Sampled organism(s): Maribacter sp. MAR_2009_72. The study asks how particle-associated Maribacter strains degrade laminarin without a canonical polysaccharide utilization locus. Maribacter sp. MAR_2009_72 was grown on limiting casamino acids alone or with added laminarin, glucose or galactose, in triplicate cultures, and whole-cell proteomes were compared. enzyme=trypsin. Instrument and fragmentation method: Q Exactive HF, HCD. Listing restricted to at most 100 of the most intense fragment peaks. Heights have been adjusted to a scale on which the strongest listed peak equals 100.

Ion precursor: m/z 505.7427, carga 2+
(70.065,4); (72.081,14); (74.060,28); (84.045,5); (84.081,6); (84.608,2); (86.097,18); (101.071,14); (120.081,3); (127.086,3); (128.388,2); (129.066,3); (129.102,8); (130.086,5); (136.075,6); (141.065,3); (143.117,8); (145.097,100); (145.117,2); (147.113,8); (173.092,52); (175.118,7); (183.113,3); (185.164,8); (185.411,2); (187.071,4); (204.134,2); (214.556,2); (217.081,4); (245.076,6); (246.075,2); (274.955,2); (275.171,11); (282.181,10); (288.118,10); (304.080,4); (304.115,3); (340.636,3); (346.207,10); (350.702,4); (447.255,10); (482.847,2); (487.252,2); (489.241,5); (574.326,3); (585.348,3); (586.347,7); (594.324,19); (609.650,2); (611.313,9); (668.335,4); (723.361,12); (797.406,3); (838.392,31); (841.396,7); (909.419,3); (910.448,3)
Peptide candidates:
1) TADEFTAGAK, probability 99%
Modifications: none
Formula: C43H67N11O17
Cleavages seen: 7 of 9
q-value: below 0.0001
Precursor neutral mass: 1009.471 Da
Residues whose order the peaks leave open: T1-A2, G8-A9
Fragment matches:
145.097,a2
173.092,b2
838.392,y8
74.060,a1
594.324,y6
101.071,int(AG-CO)
723.361,y7
275.171,y3
447.255,y5
346.207,y4
288.118,b3
147.113,y1
129.102,y1-H2O
245.076,int(DE)
84.081,immonium K-NH3
84.045,immonium E-H2O
130.086,y1-NH3
217.081,int(DE-CO)
187.071,int(AD)
120.081,immonium F
129.066,int(AG)